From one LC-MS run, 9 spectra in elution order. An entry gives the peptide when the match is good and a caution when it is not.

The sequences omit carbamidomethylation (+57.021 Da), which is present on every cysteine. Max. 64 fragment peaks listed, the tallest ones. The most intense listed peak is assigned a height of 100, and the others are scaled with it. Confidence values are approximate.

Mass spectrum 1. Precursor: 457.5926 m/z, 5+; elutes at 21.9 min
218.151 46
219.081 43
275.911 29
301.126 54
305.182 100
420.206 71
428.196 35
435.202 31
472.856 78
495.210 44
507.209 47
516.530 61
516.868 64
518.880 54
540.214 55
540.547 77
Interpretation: DMHACHEHRPEM(+15.99)AM(+15.99)VDSAK
Confidence in the match: possible
Other candidates: DM(+15.99)HACHEHRPEMAM(+15.99)VDSAK [unlikely]; DM(+15.99)HACHEHRPEM(+15.99)AMVDSAK [unlikely]
The peaks do not settle the modification site.
Fragment assignments under the best match: y2 (218.15), a2 (219.08), y3 (305.18), y4 (420.21), y9(2+) (507.21), b12(3+) (516.53), b12(3+) isotope (516.87), b13(3+) (540.21), b13(3+) isotope (540.55)

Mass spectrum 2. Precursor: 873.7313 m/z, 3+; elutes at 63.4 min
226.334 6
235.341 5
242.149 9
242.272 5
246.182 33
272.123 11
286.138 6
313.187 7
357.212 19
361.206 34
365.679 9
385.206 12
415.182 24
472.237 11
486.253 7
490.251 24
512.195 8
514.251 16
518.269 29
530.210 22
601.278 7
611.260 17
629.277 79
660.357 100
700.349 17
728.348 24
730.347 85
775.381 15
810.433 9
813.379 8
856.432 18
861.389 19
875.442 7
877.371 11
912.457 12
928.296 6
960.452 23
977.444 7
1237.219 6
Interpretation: LQAAM(+15.99)EEAQGQGGDSGIVMPDGSQAR
Confidence in the match: possible
Fragment assignments: b2 (242.15), b3 (313.19), SGIV internal (357.21), y7(2+) (365.68), y5 (518.27), y7 (730.35), y8 (861.39), y9 (960.45)

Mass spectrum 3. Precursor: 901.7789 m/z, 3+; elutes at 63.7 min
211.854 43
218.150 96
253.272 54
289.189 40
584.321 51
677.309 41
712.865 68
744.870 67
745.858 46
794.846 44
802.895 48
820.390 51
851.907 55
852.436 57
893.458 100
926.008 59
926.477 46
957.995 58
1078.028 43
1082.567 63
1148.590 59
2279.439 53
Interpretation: VGTSMGQQIVVDNRPGAGGAIGSDM(+15.99)AAK
Confidence in the match: possible
Fragment assignments: y2 (218.15), y3 (289.19), y16-CH4SO(2+) (712.87), y16(2+) (744.87), y20(2+) (958.00), b11-H2O (1082.57)

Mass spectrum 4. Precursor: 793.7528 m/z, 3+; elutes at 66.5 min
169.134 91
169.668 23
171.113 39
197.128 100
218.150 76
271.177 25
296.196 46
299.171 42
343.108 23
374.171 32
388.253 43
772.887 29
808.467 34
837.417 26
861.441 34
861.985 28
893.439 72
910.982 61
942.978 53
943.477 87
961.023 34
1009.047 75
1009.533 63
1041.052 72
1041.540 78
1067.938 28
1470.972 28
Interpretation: LGQPVVIENRPGAGGNIGM(+15.99)DAVAK
Confidence in the match: probable
Modified residues: oxidation on M19
Chemical formula: C101H171N31O33S
Share of listed intensity explained: 51%
Stretches of unproven order: L1-G2, P4-V5, I7-D20, A21-V22, A23-K24
Fragment assignments: b2 (171.11), y2 (218.15), a3 (271.18), PVV internal (296.20), b3 (299.17), y4 (388.25), y18(2+) (893.44), y19-CH4SO(2+) (910.98), y19(2+) (942.98), y19(2+) isotope (943.48), y21-CH4SO(2+) (1009.05), y21(2+) (1041.05)

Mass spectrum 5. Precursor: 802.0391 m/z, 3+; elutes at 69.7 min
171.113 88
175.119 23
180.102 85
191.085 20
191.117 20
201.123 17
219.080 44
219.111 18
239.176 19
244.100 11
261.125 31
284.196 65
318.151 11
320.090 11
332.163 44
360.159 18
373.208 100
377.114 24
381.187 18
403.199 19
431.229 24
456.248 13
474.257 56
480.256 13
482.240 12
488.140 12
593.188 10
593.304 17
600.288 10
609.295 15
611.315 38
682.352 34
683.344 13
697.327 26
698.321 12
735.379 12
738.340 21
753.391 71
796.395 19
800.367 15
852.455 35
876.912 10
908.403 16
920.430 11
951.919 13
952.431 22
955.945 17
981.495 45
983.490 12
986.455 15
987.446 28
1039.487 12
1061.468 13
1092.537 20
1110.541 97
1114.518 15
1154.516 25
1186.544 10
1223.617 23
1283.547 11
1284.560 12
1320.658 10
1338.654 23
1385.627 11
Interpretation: VALM(+15.99)ASSEGGM(+15.99)DIEEVAAHTPEK
Confidence in the match: confident
Modified residues: oxidation on M4 and oxidation on M11
Chemical formula: C99H162N26O39S2
Share of listed intensity explained: 65%
Stretches of unproven order: V1-A2, S7-E8, G9-M11, P21-K23
Fragment assignments: b2 (171.11), M(+15.99)A-CO internal (191.09), M(+15.99)A internal (219.08), LM(+15.99) internal (261.13), b3 (284.20), GM(+15.99)D internal (320.09), ALM(+15.99) internal (332.16), y3 (373.21), GGM(+15.99)D internal (377.11), AAHT internal (381.19), ALM(+15.99)A internal (403.20), b4 (431.23), y4-H2O (456.25), y4 (474.26), y9-H2O(2+) (482.24), y5-H2O (593.30), y5 (611.32), y6 (682.35), y7-H2O (735.38), y7 (753.39), y15(2+) (800.37), y8 (852.46), y17(2+) (908.40), y18(2+) (951.92), y9 (981.50), y19(2+) (987.45), y10-H2O (1092.54), y10 (1110.54), y11 (1223.62), y12-H2O (1320.66), y12 (1338.65)

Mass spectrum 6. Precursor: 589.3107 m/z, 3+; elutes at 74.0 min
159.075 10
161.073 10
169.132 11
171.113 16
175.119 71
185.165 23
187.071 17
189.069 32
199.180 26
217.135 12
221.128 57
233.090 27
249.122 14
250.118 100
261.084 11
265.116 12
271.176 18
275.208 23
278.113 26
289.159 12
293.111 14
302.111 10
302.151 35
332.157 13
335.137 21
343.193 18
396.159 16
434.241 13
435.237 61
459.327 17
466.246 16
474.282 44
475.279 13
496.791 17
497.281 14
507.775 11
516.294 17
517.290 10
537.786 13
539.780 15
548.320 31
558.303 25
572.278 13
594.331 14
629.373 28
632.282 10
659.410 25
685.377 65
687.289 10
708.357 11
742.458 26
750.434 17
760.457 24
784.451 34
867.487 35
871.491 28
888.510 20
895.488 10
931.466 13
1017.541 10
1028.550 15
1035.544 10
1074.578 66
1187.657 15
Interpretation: NYGMLIGEQTAEAIKK
Confidence in the match: confident
Modified residues: none
Chemical formula: C77H128N20O25S
Share of listed intensity explained: 32%
Stretches of unproven order: N1-Y2, M4-L5, A11-E12, A13-I14
Fragment assignments: a2 (250.12), b2-NH3 (261.08), y2 (275.21), b2 (278.11), GML internal (302.15), b3 (335.14), y4 (459.33), y10(2+) (537.79), y11(2+) (594.33), y6 (659.41), y7-H2O (742.46), y7 (760.46), y8-NH3 (871.49), y8 (888.51), y9 (1017.54), y10 (1074.58), y11 (1187.66)

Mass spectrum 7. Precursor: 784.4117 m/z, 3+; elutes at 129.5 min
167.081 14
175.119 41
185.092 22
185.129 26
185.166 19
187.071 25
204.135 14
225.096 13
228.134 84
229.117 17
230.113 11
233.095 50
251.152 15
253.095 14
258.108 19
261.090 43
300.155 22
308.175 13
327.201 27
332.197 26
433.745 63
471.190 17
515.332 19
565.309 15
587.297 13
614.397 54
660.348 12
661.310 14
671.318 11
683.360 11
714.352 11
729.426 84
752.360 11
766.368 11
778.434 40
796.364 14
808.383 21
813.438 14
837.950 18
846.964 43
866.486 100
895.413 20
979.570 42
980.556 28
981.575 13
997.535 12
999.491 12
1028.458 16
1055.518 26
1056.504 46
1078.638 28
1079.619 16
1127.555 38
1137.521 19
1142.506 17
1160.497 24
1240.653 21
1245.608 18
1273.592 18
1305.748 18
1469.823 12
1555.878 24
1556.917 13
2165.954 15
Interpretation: EMIDAVHSYGGIVLHDVINIR
Confidence in the match: confident
Modified residues: none
Chemical formula: C104H167N29O31S
Share of listed intensity explained: 59%
Stretches of unproven order: E1-M2, I3-V6, S8-G11, I18-I20
Fragment assignments: y1 (175.12), DA internal (187.07), HS internal (225.10), IN internal (228.13), ID internal (229.12), a2 (233.10), LH internal (251.15), HD internal (253.10), b2 (261.09), IDA internal (300.16), VIN internal (327.20), y7(2+) (433.75), b4-H2O (471.19), y4 (515.33), y5 (614.40), y6 (729.43), y14(2+) (778.43), b7 (796.36), y15-H2O(2+) (837.95), y15(2+) (846.96), y7 (866.49), y8 (979.57), b9-H2O (1028.46), y9 (1078.64), b11-H2O (1142.51), b11 (1160.50), b12 (1273.59)

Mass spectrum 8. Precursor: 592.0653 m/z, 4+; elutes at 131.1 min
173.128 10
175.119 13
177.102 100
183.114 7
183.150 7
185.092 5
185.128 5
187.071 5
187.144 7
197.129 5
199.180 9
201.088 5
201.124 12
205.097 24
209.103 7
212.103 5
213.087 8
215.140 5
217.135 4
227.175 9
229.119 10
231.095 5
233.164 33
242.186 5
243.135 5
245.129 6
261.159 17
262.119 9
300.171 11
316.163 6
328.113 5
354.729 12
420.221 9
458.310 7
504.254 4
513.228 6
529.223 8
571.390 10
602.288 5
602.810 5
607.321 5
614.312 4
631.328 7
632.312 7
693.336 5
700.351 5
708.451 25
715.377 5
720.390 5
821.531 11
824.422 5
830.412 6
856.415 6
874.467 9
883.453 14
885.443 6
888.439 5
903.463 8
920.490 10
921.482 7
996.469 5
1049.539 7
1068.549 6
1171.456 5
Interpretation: IFISAGEHDM(+15.99)AENIIHLVLAR
Confidence in the match: probable
Modified residues: oxidation on M10
Chemical formula: C105H169N29O31S
Share of listed intensity explained: 22%
Stretches of unproven order: I1-F2, I3-E7, H8-I14, V18-A20
Fragment assignments: y1 (175.12), a2 (233.16), b2 (261.16), y6(2+) (354.73), y4 (458.31), y5 (571.39), y6 (708.45), y7 (821.53), y14(2+) (824.42)

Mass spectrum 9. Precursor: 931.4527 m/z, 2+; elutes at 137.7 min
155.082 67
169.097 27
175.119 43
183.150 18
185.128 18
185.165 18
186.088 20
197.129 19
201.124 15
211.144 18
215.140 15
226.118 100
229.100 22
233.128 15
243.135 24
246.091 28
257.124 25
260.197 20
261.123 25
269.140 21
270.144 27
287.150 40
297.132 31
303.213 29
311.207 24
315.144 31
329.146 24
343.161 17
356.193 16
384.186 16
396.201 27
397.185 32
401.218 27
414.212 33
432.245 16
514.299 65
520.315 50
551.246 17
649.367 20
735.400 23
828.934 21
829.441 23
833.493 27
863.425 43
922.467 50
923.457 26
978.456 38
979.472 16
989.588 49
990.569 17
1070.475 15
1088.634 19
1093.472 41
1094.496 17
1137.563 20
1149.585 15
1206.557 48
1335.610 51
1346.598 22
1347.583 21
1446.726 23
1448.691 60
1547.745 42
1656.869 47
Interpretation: QWVLELDDFSDLPER
Confidence in the match: confident
Modified residues: none
Chemical formula: C84H124N20O28
Share of listed intensity explained: 36%
Stretches of unproven order: Q1-W2, F9-D11, P13-E14
Fragment assignments: y1 (175.12), a2 (287.15), b2-H2O (297.13), b2 (315.14), y3-NH3 (384.19), b3-H2O (396.20), b3-NH3 (397.19), y3 (401.22), b3 (414.21), y4 (514.30), y7 (863.43), y8 (978.46), y9 (1093.47), y10 (1206.56), y11 (1335.61), y12 (1448.69), y13 (1547.75)

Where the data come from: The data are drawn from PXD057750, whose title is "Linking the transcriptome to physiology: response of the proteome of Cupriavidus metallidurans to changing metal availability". Sample from Cupriavidus metallidurans CH34. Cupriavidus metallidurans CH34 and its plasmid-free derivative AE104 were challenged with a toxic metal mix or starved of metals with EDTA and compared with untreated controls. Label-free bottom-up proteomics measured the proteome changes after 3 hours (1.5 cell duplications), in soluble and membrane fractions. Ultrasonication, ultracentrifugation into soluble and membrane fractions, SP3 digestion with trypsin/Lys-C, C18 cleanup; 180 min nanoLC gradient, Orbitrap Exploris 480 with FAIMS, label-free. The enzyme used for digestion was trypsin. Fragmentation was carried out by HCD, with Orbitrap Exploris 480 as the instrument.